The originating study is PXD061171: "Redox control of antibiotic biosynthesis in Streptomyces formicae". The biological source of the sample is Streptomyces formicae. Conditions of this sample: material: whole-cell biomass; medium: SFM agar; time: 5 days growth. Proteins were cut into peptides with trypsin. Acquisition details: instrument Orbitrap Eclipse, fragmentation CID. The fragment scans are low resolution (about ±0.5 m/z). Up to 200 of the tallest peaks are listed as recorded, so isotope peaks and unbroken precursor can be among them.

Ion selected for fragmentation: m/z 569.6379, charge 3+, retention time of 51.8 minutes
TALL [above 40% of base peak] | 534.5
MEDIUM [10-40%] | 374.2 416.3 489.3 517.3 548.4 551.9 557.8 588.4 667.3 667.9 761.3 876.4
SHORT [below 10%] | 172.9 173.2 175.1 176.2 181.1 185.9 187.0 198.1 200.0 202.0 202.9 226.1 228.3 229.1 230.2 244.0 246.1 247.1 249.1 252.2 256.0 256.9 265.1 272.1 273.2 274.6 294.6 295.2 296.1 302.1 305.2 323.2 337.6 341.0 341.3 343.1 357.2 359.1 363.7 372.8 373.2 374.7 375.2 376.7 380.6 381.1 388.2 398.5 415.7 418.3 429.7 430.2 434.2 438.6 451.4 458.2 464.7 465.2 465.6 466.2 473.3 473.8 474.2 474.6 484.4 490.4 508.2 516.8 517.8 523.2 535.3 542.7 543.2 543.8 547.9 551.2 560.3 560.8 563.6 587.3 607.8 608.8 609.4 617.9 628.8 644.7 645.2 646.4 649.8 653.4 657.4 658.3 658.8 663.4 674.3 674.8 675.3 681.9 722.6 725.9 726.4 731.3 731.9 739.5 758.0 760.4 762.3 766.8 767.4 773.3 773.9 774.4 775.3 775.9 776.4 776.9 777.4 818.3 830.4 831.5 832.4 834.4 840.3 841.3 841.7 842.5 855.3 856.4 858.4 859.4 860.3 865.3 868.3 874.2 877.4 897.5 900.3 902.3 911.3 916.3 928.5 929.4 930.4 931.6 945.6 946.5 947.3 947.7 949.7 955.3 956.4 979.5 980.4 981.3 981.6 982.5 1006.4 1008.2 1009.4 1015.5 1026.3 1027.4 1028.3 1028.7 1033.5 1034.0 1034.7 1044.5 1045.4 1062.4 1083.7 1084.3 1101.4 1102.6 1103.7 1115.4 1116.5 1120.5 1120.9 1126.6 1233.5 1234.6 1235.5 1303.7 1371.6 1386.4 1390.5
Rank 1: [+304.2071]-IAVGDADSSNVQAR
Chance of being right: 99%
Chemical formula: C64[13C]7H120N20[15N]2O26 | Monoisotopic mass: 1705.8920 Da | Cleavages seen: 12 of 13 | From protein: HTH cro/C1-type domain-containing protein (KY5_3966c, A0A291QBY4) | Protein positions: 136-149 | Organism: Streptomyces formicae
Matched peaks: b11++ = 667.3; b9-H2O++ or y11-NH3++ = 551.9; b6++ = 416.3; b8++ = 517.3; y3 = 374.2; b3 = 588.4; b2 = 489.3; y7 = 761.3; y8 = 876.4; y6 = 674.3; y4 = 473.3; b5 = 760.4; y5 = 587.3; b13++ = 766.8; y2 = 246.1; b7++ = 473.8; b12++ = 731.3; b10++ = 617.9; b11-H2O++ = 658.3; b6 = 831.5; y8-NH3 = 859.4; b1 = 418.3; b10-H2O++ = 608.8; y8 iso1 = 877.4; y8-H2O = 858.4; y7++ = 381.1; y7 iso1 = 762.3; b7 = 946.5; y8++ = 438.6; b6 iso1 = 832.4; b2 iso1 = 490.4; b7 iso1 = 947.3; y8-NH3 iso1 = 860.3